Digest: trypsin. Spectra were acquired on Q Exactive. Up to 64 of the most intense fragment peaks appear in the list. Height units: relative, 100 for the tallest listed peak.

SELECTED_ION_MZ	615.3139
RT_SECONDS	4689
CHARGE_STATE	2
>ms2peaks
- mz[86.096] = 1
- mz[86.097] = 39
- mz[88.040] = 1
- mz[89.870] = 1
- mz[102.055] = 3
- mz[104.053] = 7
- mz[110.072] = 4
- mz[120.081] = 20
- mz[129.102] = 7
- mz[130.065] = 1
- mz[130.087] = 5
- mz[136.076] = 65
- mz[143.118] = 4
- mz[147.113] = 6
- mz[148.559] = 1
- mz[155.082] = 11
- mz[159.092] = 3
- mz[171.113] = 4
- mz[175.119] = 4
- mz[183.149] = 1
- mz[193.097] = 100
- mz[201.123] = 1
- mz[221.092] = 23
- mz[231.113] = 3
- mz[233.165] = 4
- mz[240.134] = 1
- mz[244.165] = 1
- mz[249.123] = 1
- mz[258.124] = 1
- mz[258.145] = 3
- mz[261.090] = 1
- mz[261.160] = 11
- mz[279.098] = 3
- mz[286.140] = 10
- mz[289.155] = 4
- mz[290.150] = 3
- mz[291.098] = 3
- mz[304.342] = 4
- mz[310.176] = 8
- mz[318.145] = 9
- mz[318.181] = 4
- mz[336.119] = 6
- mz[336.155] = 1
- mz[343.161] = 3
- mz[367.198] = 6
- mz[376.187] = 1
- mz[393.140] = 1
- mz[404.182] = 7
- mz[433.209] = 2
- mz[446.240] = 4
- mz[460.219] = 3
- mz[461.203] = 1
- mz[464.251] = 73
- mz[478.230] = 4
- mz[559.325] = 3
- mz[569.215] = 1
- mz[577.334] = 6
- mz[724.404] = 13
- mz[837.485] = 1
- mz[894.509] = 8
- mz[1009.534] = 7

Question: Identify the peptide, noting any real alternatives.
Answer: GYDGLFLPGYK
Confidence in the match: 0.99

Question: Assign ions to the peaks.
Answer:
86.097,imm L/I
88.040,imm D
120.081,imm F
129.102,y1-H2O
130.087,y1-NH3
136.076,imm Y
143.118,GL-CO internal
147.113,y1
155.082,PG internal
171.113,GL internal
193.097,a2
221.092,b2
233.165,LF-CO internal
261.160,LF internal
279.098,YD internal
286.140,DGL internal
310.176,y2
318.145,PGY internal
318.181,GLF internal
336.119,b3
367.198,y3
393.140,b4
433.209,DGLF internal
446.240,y4-H2O
464.251,y4
577.334,y5
724.404,y6
837.485,y7
894.509,y8
1009.534,y9

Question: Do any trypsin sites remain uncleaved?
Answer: No, none.

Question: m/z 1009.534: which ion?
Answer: mz=1009.534; ion=y9; description=the last 9 residues (DGLFLPGYK), charge 1+